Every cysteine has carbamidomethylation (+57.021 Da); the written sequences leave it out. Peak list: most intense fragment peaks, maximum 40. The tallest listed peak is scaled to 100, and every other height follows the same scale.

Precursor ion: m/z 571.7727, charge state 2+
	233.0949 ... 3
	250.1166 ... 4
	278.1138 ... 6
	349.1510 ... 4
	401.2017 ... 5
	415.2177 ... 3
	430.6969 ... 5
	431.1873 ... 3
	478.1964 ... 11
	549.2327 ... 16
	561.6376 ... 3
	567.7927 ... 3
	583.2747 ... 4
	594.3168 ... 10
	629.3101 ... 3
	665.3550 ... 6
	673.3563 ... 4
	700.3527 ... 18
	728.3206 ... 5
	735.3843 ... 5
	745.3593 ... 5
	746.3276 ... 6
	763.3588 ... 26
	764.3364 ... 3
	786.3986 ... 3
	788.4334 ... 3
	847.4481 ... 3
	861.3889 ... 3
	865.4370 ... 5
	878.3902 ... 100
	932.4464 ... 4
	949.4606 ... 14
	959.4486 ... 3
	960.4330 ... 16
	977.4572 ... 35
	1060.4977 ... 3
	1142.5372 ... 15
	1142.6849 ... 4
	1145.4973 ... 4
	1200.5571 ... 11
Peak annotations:
- 594.3168: y4
- 665.3550: y5
- 865.4370: y7
- 278.1138: b2
- 349.1510: b3
- 478.1964: b4
- 549.2327: b5
- 763.3588: b6
- 878.3902: b7
- 977.4572: b8
- 745.3593: b6-H2O
- 746.3276: b6-NH3
- 430.6969: b7-H2O++
- 431.1873: b7-NH3++
- 959.4486: b8-H2O
- 960.4330: b8-NH3
- 250.1166: a2
- 949.4606: a8
- 1142.5372: prec
- 401.2017: int(AK[+86.0368]D)
- 415.2177: int(EAK[+86.0368])
First choice: NYAEAK[+86.0368]DVF (0.90)
Formula: C52H75N11O18; Calculated monoisotopic mass: 1141.5292 Da; Precursor error: +1.5 ppm; Backbone bonds with an ion: 7 of 8; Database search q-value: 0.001; Order taken from the database: N1-Y2

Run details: The analysed material came from Mus musculus. Sample conditions: material: kidney. Enzymatic digestion was performed using trypsin. Note that the instrument was timsTOF Pro. Note that fragments of known charge are reported as if singly charged.